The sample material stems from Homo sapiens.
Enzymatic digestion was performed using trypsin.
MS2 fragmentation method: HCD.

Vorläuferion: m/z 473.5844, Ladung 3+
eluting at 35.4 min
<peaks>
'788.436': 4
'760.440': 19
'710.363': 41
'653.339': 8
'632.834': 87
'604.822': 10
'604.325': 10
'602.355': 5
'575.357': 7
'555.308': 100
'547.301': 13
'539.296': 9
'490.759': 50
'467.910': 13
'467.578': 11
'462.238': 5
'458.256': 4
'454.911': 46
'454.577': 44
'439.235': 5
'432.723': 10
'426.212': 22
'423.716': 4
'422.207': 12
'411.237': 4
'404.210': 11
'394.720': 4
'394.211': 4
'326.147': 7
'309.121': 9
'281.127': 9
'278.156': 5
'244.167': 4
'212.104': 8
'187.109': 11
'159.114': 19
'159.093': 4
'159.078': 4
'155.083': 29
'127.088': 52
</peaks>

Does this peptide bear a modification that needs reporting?
No, nothing to report.

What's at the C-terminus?
Arginine (R)

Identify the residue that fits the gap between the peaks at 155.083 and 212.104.
The step is 57.021; glycine (G) has residue mass 57.021 and matches it.

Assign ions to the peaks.
458.256: y3 +PWR | 555.308: y4 +P | 278.156: y4++ | 490.759: y8++ | 547.301: y9++ +I | 604.325: y10++ +N | 632.834: y11++ +G | 454.577: y12+++ +P | 155.083: b2 +GP | 212.104: b3 +G | 326.147: b4 +N | 439.235: b5 +I | 432.723: b9++ | 309.121: b4-NH3 | 422.207: b5-NH3 | 423.716: b9-H2O++ | 127.088: a2 | 411.237: a5 | 467.578: precursor-H2O+++ | 467.910: precursor-NH3+++ | 426.212: internal PRGD | 159.093: imm. W | 454.911: y12+++ M+1 | 604.822: y10++ M+1

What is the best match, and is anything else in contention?
GPGNIPRGDPPWR
Assignment confidence: firm